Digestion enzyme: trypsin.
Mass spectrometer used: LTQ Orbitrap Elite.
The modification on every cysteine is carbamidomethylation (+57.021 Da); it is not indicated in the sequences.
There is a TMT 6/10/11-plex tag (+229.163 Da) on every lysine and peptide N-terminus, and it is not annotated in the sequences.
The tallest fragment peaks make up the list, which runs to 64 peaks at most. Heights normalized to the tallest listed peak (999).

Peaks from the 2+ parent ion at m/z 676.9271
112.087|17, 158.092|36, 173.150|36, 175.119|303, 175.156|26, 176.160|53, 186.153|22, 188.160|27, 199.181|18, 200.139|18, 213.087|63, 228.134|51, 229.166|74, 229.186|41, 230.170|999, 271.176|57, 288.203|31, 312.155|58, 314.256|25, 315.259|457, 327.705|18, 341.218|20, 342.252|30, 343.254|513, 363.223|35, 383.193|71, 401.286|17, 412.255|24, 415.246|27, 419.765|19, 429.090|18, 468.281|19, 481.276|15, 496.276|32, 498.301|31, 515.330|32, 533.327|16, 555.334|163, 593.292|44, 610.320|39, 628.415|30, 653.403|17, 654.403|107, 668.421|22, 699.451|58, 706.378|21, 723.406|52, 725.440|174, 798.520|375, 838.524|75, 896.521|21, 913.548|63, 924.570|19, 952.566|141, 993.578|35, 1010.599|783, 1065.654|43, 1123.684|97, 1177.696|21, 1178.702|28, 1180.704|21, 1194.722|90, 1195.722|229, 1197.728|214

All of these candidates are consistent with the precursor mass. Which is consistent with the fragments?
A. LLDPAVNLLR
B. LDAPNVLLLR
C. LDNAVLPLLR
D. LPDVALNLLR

Choose D, LPDVALNLLR. Count the b and y ions that match: 10 for A, 7 for B, 7 for C and 16 for D.

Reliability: 99%
Identified fragments:
230.170	cleaved tag
1010.599	y9
343.254	b1
315.259	a1
798.520	y7
175.119	y1
725.440	b5
555.334	b3
952.566	b7
654.403	b4
838.524	b6
383.193	int. PDVA
213.087	int. PD
913.548	y8
699.451	y6
312.155	int. PDV
271.176	y2-NH3
228.134	int. LN
1065.654	b8
610.320	int. PDVALN
158.092	y1-NH3
993.578	y9-NH3
515.330	y4
496.276	int. PDVAL
288.203	y2
498.301	y4-NH3
628.415	y5
412.255	int. ALNL
896.521	y8-NH3
341.218	int. LNL
924.570	a7
200.139	int. LN-CO
401.286	y3
112.087	imm. R-NH3